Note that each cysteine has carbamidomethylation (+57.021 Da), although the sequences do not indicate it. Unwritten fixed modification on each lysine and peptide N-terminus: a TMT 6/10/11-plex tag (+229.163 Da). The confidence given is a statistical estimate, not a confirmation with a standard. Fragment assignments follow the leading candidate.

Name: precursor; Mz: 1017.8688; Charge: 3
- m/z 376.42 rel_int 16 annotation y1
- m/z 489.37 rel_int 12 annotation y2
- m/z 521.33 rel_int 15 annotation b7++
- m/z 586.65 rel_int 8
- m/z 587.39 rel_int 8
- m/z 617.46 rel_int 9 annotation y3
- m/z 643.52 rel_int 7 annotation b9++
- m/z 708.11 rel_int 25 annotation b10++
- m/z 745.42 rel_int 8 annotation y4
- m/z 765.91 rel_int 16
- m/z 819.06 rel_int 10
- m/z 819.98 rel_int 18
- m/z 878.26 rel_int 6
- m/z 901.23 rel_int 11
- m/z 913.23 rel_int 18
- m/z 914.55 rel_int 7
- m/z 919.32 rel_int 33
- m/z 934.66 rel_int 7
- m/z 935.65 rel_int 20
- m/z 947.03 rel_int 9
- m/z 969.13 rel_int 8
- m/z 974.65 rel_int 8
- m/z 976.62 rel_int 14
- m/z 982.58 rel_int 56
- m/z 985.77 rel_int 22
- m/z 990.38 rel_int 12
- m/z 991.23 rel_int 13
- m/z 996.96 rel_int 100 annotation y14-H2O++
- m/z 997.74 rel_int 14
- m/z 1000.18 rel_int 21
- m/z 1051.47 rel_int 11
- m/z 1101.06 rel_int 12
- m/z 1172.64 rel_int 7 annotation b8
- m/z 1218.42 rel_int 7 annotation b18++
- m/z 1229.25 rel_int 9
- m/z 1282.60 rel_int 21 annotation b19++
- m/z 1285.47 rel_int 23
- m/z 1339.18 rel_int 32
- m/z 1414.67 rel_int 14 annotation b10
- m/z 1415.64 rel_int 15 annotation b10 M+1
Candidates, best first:
1. HGLEVIYMIEP(+15.99)IDEYCVQQLK (65%)
Precursor neutral mass: 3050.585 Da

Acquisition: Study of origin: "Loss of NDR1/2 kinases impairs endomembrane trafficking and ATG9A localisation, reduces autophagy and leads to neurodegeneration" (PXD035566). Sample species: Mus musculus. Recorded for this sample: strain: C57BL/6J background; material: hippocampus; time: postnatal day 20; extract: total proteome (phospho-enrichment flow-through), high-pH reversed-phase fraction; tmt mix: 5 control and 5 Ndr1/2 double knockout hippocampi; fraction: high-pH fraction 4. Proteins were proteolysed with trypsin. Instrument used: Orbitrap Eclipse. Fragmentation used: CID. The fragment scans are low resolution (about ±0.5 m/z).